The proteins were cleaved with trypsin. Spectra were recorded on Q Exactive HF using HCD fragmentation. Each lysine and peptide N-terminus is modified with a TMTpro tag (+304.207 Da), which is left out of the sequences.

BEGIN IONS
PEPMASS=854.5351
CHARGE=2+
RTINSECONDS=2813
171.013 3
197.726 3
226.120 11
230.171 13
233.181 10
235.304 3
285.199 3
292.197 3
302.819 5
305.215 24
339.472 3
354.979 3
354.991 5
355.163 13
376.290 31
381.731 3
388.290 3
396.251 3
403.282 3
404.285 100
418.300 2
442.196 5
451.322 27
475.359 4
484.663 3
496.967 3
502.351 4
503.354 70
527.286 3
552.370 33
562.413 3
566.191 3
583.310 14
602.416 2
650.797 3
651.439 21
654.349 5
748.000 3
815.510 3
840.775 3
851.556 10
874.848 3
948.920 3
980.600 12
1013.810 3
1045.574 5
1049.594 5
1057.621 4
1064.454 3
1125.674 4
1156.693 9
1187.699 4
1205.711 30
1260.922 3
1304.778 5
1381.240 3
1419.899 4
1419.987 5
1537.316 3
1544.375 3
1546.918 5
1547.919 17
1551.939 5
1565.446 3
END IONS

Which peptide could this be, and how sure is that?
VVPQESLVTK (secure, 99%)

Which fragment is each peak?
451.322  y1
552.370  y2
651.439  y3
851.556  y5
980.600  y6
1205.711  y8
1304.778  y9
404.285  b1
503.354  b2
1057.621  b7
1156.693  b8
1187.699  y8-H2O
376.290  a1
475.359  a2
226.120  internal-PQ
355.163  internal-PQE
442.196  internal-PQES
654.349  internal-PQESLV
305.215  cleaved tag

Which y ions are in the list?
y1, y2, y3, y5, y6, y8 and y9.

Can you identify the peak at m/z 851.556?
The signal at m/z 851.556 corresponds to y5, namely the last 5 residues (SLVTK), charge 1+.

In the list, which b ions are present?
b1, b2, b7 and b8.

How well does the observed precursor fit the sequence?
Error +7.5 ppm vs. calculated m/z 854.5287.